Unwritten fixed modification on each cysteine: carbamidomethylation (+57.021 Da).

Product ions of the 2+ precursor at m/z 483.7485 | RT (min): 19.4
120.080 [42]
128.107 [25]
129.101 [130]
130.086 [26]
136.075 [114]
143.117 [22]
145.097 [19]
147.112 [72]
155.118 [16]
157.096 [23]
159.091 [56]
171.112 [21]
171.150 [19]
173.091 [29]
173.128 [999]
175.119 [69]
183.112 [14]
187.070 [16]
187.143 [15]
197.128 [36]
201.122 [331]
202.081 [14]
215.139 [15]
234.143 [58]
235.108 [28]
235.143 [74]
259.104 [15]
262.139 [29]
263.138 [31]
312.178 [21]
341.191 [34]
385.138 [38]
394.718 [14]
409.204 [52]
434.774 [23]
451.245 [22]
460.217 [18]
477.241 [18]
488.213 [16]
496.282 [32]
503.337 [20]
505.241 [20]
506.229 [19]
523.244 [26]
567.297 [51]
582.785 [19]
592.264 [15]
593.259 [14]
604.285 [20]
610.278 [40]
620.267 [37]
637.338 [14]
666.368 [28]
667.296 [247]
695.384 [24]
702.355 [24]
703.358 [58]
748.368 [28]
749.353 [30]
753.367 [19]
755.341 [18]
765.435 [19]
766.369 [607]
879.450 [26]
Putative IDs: {"TVVGSNFDK": "99%"}
PTMs: none
Calculated monoisotopic mass: 965.4818 Da
Precursor error: +0.7 ppm
Matched intensity: 69%
Cleavages seen: 7 of 8
Organism: Caenorhabditis elegans
Observed mass: 965.482 Da
Order not shown by the fragments: T1-V2
Peaks accounted for:
  147.112 y(1)
  262.139 y(2)
  409.204 y(3)
  523.244 y(4)
  610.278 y(5)
  667.296 y(6)
  766.369 y(7)
  201.122 b(2)
  129.101 y(1)-H2O
  130.086 y(1)-NH3
  505.241 y(4)-H2O
  506.229 y(4)-NH3
  592.264 y(5)-H2O
  593.259 y(5)-NH3
  748.368 y(7)-H2O
  749.353 y(7)-NH3
  183.112 b(2)-H2O
  173.128 a(2)
  157.096 int(VG)
  202.081 int(SN)
  259.104 int(GSN)
  120.080 imm F

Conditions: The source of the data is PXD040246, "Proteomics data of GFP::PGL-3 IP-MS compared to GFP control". Species: Caenorhabditis elegans. Sample details: material: embryos; treatment: heat stress (26 °C); extract: GFP-Trap immunoprecipitation. The enzyme used for digestion was trypsin. Spectra were recorded on Orbitrap Exploris 480 using HCD fragmentation.